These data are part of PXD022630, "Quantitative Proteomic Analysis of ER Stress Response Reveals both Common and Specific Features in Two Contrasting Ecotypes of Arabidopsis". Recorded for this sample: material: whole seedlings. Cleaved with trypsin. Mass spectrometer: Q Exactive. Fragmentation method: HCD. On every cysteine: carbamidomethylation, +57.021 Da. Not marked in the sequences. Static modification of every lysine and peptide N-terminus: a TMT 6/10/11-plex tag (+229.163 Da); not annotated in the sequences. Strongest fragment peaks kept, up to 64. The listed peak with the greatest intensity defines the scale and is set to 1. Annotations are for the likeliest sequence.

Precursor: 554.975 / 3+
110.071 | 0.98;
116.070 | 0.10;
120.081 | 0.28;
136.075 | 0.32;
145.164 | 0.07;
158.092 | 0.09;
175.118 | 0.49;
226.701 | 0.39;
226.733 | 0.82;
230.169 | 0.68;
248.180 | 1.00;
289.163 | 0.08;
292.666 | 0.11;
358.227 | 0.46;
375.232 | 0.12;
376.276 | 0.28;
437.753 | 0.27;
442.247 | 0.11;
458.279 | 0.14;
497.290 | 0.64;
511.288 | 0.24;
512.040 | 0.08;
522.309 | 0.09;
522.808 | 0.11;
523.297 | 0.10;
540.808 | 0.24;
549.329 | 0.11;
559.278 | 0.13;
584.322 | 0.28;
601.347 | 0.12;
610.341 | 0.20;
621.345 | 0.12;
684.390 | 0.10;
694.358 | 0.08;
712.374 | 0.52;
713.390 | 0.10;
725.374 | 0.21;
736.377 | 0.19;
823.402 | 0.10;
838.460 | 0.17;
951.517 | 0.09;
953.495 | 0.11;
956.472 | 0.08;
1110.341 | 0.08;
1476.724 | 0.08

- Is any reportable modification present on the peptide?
  Yes (deamidation on N8).

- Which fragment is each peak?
  - y1+, 175.118
- y2+, 289.163
- y5+, 610.341
- y6+, 725.374
- y7+, 838.460
- y8+, 951.517
- b2+, 358.227
- b4+, 584.322
- b5+, 712.374
- y1-NH3+, 158.092
- b5-H2O+, 694.358
- b12-NH3++, 736.377
- a5+, 684.390
- imm H, 110.071
- whole tag, 230.169
- b5+ M+1, 713.390

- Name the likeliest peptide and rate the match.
  GAPEQILN[Deamidated]LAHNR [98%]

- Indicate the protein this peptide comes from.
  ATPase 11, plasma membrane-type (AHA11, Q9LV11), residues 428 to 440.

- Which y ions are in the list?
  y1, y2, y5, y6, y7 and y8.

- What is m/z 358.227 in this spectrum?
  The ion b2+ accounts for m/z 358.227: the first 2 residues (GA), charge 1+.

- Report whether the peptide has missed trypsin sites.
  There are none.